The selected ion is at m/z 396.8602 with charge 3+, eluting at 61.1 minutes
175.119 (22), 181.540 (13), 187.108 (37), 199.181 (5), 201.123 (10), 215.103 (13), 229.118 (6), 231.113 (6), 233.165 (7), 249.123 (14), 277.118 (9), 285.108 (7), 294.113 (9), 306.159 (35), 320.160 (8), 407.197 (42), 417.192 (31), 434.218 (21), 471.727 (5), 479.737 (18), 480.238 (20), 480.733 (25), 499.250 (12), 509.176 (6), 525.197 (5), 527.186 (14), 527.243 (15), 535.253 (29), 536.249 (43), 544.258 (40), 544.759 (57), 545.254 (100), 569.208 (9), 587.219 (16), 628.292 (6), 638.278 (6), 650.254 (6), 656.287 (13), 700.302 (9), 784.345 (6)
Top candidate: VEFILEQMR with an aluminium ion in place of three protons (+23.958 Da) (unlocalised) (good, 90%)
From protein: 26S proteasome non-ATPase regulatory subunit 12 (PSMD12, O00232) | Protein positions: 183-191 | Taxon: Homo sapiens
What each peak is: 175.119 y1, 201.123 a2, 229.118 b2, 249.123 EF-CO internal, 277.118 EF internal, 285.108 y4-H2O^2, 294.113 y4^2, 306.159 y2, 407.197 y6^2, 417.192 y3-NH3, 434.218 y3, 471.727 y7-H2O^2, 480.733 y7^2, 527.243 FILE(al) internal, 536.249 y8-H2O^2, 545.254 y8^2, 569.208 y4-H2O, 587.219 y4, 700.302 y5

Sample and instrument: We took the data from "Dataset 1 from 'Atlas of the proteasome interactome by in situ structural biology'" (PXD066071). Species of origin: Homo sapiens. In situ photo-crosslinking (SDA, UV) of HCT116 cells with a tagged proteasome subunit, followed by pull-down and crosslinking mass spectrometry to map proteasome interactions. These runs are size-exclusion fractions of enriched crosslinked peptides from the 26S proteasome, measured with a BoxCar method. The proteins were cleaved with trypsin. These spectra were measured on Orbitrap Eclipse.